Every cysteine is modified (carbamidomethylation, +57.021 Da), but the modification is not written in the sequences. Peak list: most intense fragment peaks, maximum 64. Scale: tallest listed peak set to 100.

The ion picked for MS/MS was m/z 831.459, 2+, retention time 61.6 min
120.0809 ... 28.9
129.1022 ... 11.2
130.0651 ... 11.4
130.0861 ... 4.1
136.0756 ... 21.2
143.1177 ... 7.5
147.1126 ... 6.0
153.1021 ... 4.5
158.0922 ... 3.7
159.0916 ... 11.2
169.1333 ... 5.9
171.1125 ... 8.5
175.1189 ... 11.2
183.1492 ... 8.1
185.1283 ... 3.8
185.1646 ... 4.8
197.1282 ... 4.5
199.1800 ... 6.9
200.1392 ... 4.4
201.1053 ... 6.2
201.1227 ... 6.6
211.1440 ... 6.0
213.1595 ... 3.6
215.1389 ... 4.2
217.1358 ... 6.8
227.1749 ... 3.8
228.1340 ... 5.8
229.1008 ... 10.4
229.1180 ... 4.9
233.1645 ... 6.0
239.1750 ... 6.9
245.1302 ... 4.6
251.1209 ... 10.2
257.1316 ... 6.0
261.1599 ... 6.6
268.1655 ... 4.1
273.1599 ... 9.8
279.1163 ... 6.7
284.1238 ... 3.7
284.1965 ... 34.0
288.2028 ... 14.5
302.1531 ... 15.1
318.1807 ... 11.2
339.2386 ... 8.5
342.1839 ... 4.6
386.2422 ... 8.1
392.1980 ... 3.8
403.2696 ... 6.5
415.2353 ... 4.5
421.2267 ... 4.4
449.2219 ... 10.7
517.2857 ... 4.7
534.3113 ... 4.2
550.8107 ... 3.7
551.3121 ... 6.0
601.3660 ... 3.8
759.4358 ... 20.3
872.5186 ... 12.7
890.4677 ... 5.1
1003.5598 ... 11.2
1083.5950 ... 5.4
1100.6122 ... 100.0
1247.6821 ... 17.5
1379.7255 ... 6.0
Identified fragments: 175.1189 is y1+, 288.2028 is y2+, 601.3660 is y5+, 759.4358 is y7+, 872.5186 is y8+, 1003.5598 is y9+, 1100.6122 is y10+, 550.8107 is y10++, 1247.6821 is y11+, 171.1125 is b2+, 284.1965 is b3+, 415.2353 is b4+, 158.0922 is y1-NH3+, 1083.5950 is y10-NH3+, 153.1021 is b2-H2O+, 143.1177 is a2+, 185.1283 is internal-LA, 197.1282 is internal-TL-H2O, 201.1053 is internal-PM-CO, 215.1389 is internal-TL, 217.1358 is internal-IM-CO, 229.1008 is internal-PM, 245.1302 is internal-IM, 251.1209 is internal-MF-CO, 279.1163 is internal-MF, 302.1531 is internal-GIM, 342.1839 is internal-PMI, 392.1980 is internal-IMF, 449.2219 is internal-GIMF, 120.0809 is imm F
Sequences that fit:
  LGIMFPMIGTLAELR 99%
Share of listed intensity explained: 62% | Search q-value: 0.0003 | Observed mass: 1660.903 Da | Order not shown by the fragments: L1-G2, G9-T10, L11-E13

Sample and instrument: Enzymatic digestion was performed using trypsin. Acquisition details: instrument Q Exactive, fragmentation HCD.